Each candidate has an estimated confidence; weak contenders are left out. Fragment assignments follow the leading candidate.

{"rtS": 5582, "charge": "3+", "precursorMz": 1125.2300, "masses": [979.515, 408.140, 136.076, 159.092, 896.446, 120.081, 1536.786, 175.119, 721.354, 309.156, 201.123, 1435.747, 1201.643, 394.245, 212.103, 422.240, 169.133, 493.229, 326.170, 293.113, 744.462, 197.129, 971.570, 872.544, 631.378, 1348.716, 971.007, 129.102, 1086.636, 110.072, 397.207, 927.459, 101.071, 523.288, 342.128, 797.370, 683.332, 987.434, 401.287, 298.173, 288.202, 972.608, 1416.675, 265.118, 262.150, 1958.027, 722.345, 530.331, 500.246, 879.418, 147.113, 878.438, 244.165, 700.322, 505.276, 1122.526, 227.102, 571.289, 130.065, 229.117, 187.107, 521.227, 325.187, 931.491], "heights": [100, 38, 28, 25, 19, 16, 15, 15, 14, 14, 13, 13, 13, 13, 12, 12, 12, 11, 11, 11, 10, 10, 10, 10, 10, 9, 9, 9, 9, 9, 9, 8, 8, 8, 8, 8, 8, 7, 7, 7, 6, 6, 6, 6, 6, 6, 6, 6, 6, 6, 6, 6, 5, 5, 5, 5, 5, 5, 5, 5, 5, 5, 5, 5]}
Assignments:
| m/z | ion |
|---|---|
| 101.071 | immonium Q |
| 120.081 | immonium F |
| 136.076 | immonium Y |
| 169.133 | internal PV-28 |
| 175.119 | y1 |
| 197.129 | internal PV |
| 201.123 | internal DI-28 |
| 212.103 | internal PN |
| 229.117 | internal DI |
| 265.118 | a2 |
| 288.202 | y2 |
| 293.113 | b2 |
| 309.156 | internal PPN |
| 325.187 | internal PNI |
| 326.170 | internal DIP |
| 397.207 | internal PVEA |
| 401.287 | y3 |
| 408.140 | b3 |
| 422.240 | internal PPNI |
| 493.229 | a4 |
| 521.227 | b4 |
| 523.288 | internal PPNIT |
| 530.331 | y4 |
| 631.378 | y5 |
| 744.462 | y6 |
| 971.007 | y17-17^2 |
| 979.515 | y17^2 |
| 1201.643 | y10 |
| 1348.716 | y11 |
| 1416.675 | b13 |
| 1435.747 | y12 |
| 1536.786 | y13 |
| 1958.027 | y17 |
First choice: YEDIPVEATGQNVPPNITSFDDVQLTEIIR
Probability: 0.99
Modified residues: none; Molecular formula: C149H233N37O52; Theoretical neutral mass: 3372.6725 Da; Precursor error: -1.3 ppm; Explained intensity: 65%; Order not fixed by the main ion series: Y1-E2, P5-V13, P14-I17, D21-Q24

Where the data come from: The sample derives from Drosophila melanogaster. The proteins had been digested by trypsin. Precursors were fragmented using HCD; instrument: Q Exactive.